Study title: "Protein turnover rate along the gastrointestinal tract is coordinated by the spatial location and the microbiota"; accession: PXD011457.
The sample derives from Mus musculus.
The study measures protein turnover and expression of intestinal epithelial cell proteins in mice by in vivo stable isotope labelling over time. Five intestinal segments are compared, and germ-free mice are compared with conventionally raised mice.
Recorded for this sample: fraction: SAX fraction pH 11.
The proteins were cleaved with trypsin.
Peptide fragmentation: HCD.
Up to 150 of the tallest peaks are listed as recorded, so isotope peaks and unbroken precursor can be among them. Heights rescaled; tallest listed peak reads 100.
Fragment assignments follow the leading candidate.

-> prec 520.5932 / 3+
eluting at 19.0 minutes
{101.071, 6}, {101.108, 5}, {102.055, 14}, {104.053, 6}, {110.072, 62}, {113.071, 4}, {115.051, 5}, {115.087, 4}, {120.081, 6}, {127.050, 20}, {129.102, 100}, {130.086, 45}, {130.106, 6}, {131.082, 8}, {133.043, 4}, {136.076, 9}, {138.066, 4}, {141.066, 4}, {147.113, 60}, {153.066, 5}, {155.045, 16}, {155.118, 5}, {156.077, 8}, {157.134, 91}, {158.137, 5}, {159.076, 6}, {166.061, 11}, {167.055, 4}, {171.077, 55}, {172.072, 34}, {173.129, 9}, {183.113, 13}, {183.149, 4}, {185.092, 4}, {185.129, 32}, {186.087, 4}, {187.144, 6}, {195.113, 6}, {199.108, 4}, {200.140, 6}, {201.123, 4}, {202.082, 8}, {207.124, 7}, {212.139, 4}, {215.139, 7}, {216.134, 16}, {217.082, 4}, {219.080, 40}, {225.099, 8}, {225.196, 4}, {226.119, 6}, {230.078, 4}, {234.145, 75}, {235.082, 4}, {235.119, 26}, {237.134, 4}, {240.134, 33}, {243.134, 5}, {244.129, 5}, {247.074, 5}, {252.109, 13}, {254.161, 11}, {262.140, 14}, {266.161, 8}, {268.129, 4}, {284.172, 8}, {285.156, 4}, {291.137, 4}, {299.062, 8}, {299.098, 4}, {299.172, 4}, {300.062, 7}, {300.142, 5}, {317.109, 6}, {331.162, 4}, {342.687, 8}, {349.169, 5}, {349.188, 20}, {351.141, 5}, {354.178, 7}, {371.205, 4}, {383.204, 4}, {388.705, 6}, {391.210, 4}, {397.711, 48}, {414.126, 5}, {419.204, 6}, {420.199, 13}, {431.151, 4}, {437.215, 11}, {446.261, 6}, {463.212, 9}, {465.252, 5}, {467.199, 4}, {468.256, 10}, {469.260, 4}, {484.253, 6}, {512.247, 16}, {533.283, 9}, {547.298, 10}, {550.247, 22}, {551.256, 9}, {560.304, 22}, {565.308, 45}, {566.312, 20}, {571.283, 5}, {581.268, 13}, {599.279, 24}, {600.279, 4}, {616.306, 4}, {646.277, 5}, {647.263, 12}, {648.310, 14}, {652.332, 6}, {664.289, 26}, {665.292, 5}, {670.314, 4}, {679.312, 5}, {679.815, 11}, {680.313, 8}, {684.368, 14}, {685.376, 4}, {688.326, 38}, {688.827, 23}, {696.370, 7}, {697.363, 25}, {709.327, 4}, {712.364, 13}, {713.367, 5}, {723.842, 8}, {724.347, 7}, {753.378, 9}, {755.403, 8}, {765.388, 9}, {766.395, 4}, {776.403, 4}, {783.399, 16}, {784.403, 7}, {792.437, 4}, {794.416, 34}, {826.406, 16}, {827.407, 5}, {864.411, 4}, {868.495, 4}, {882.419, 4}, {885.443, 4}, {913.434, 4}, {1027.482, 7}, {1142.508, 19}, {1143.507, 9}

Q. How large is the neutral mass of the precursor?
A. The calculation (m/z − 1.00728) × 3 returns 1558.758 Da.

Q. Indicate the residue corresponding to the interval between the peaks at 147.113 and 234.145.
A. A gap of 87.032 fits serine (S), residue mass 87.032.

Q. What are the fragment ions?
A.
147.11: y1 +K
234.15: y2 +S
349.17: y3 +D
463.21: y4 +N
550.25: y5 +S
664.29: y6 +N
864.41: y8 +SL
688.33: y12++
723.84: y13++ +A
185.13: b2 +LA
696.37: b6
783.40: b7 +S
129.10: y1-H2O
130.09: y1-NH3
216.13: y2-H2O
331.16: y3-H2O
646.28: y6-H2O
647.26: y6-NH3
679.82: y12-NH3++
765.39: b7-H2O
157.13: a2
755.40: a7
299.10: SND-H2O internal
317.11: SND internal
383.20: PRE internal
431.15: NSND internal
512.25: PREE internal
599.28: PREES internal
712.36: PREESL internal
101.11: K immonium
102.06: E immonium
130.11: y1-H2O 13C
158.14: a2 13C
600.28: PREES internal 13C
665.29: y6 13C
680.31: y12-NH3++ 13C
688.83: y12++ 13C
713.37: PREESL internal 13C
724.35: y13++ 13C
766.40: b7-H2O 13C
784.40: b7 13C

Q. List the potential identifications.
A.
#1 LAPREESLNSNDSK (99%)
Looks chimeric with: GNIETNHNLPPSHK, charge 3, m/z 519.93; its peaks: b2 172.07, y2 284.17, b3 285.16, y3 371.21, y4 468.26, y5 565.31, y7 792.44